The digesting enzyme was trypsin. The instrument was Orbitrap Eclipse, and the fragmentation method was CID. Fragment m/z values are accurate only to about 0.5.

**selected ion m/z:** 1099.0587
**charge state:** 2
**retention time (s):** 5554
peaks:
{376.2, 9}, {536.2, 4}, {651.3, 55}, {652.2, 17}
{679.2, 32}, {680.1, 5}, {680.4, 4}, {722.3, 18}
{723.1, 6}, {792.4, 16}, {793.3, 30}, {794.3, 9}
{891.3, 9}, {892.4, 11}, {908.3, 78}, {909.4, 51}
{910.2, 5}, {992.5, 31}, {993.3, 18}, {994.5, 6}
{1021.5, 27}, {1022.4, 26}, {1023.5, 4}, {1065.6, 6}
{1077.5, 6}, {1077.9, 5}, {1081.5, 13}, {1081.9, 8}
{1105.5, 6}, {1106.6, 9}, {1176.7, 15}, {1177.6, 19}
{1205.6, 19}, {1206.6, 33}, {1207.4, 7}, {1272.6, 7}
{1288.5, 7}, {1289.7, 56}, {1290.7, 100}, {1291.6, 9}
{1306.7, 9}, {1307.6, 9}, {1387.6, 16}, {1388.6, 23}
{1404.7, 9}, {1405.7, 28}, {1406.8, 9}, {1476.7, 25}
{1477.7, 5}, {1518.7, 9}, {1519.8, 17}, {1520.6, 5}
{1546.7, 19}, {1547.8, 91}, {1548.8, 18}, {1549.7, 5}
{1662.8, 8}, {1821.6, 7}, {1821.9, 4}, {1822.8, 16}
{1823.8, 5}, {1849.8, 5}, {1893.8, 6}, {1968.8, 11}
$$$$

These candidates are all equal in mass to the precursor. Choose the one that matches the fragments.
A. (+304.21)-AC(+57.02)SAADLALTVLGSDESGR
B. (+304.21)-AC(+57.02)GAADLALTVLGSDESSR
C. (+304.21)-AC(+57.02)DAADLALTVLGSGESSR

Option C, (+304.21)-AC(+57.02)DAADLALTVLGSGESSR. Counting the matched b and y ions gives 6 for A, 4 for B and 22 for C.

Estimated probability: 0.99
Identified fragments: 1547.8 = a(13), 908.3 = b(6), 1289.7 = y(13), 651.3 = b(3), 909.4 = b(6) iso1, 679.2 = y(7), 992.5 = y(10), 793.3 = b(5), 1405.7 = b(11), 1021.5 = b(7), 1205.6 = b(9), 1546.7 = y(16), 1177.6 = a(9), 722.3 = b(4), 993.3 = y(10) iso1, 652.2 = b(3) iso1, 1387.6 = b(11)-H2O or y(14)-NH3, 792.4 = y(8), 1176.7 = y(12), 794.3 = b(5) iso1, 891.3 = y(9), 1404.7 = y(14), 376.2 = b(1), 1306.7 = b(10), 1307.6 = b(10) iso1, 1518.7 = b(12), 1406.8 = b(11) iso1, 1662.8 = b(14), 1288.5 = b(10)-H2O, 1272.6 = y(13)-NH3, 1105.5 = y(11), 680.1 = y(7) iso1, 536.2 = b(2), 1821.9 = y(18)